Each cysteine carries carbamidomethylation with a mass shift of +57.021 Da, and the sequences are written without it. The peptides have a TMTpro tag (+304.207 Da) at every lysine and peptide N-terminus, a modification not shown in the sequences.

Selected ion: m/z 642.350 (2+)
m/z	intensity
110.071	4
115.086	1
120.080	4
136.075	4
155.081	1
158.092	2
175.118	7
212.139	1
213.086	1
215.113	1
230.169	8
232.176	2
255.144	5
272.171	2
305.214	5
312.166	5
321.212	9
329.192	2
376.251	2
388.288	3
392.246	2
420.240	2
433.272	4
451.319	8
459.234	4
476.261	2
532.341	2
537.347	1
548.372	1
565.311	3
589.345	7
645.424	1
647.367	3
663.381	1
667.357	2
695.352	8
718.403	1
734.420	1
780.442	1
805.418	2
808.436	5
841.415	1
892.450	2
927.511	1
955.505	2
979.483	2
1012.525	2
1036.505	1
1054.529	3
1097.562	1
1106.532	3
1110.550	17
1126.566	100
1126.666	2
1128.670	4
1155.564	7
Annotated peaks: 695.352 b4; 589.345 y5; 175.118 y1; 808.436 b5; 305.214 intact tag; 255.144 y2-NH3; 312.166 y3-NH3; 120.080 imm F; 459.234 y4-NH3; 329.192 y3; 272.171 y2; 476.261 y4; 892.450 y8; 158.092 y1-NH3; 392.246 b1; 667.357 a4; 955.505 b6; 805.418 y7; 1012.525 b7; 780.442 a5; 927.511 a6
Plausible peptides:
* SSSELFGPR, 0.99
PTMs: only the fixed ones; Backbone bonds with an ion: 7 of 8; Organism: Mus musculus; Residues whose order the peaks leave open: S3-E4

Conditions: The biological material was derived from Mus musculus. Recorded for this sample: material: chondrocytes; extract: total protein (unenriched); fraction: 02. Protease: trypsin. Acquisition was done on Orbitrap Fusion Lumos.